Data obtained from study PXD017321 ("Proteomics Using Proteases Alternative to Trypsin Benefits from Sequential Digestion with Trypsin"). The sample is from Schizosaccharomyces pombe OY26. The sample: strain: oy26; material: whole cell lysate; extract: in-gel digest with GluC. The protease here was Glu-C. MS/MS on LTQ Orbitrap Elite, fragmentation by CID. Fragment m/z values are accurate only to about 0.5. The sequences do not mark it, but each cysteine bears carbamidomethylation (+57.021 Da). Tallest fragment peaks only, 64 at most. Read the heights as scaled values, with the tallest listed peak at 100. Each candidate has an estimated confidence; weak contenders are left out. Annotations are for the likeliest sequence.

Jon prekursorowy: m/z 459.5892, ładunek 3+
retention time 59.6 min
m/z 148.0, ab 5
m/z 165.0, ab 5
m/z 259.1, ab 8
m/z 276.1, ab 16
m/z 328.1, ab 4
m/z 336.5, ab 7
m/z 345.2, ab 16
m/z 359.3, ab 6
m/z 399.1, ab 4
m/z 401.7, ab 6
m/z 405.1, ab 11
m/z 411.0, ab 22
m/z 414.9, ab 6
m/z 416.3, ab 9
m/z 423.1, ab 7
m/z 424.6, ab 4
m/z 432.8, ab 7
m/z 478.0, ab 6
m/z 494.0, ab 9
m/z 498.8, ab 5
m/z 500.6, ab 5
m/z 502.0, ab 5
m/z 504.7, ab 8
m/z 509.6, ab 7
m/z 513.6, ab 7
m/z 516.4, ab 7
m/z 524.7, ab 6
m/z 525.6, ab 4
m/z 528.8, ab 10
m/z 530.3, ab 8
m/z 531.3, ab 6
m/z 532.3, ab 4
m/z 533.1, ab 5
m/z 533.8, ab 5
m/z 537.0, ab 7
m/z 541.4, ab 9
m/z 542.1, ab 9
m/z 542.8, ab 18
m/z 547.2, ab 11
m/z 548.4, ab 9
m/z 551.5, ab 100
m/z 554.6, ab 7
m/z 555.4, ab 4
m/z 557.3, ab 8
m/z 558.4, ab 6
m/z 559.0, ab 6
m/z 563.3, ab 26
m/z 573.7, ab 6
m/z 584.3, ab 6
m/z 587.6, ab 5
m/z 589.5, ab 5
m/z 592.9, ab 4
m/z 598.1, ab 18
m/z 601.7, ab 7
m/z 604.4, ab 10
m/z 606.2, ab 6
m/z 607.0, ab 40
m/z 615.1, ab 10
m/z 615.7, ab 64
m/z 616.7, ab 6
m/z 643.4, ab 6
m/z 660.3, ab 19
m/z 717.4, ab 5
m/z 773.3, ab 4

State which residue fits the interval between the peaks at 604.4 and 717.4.
Gap 113.0: leucine or isoleucine (L/I), residue mass 113.1.

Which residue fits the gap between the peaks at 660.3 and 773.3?
The step is 113.0; leucine or isoleucine (L/I) has residue mass 113.1 and matches it.

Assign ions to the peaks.
148.0 y1 +E; 547.2 y4 +REN; 660.3 y5 +I; 773.3 y6 +L; 551.5 y9(2+) +SKL; 276.1 b2 +FQ; 604.4 b5 +SKL; 717.4 b6 +L; 494.0 b8(2+) +IR; 345.2 b3-H2O; 411.0 y10(3+) or b10(3+); 615.1 y10(2+) or b10(2+)

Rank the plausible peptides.
1. FQSKLLIRENE (0.99)

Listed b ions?
b2, b5, b6 and b8.

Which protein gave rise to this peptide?
Uncharacterized protein C713.09 (SPBC713.09, Q9C1W6), residues 208 to 218.

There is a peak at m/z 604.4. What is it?
The peak at m/z 604.4 is b5: the first 5 residues (FQSKL), charge 1+.

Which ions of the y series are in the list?
y1, y4, y5, y6 and y9.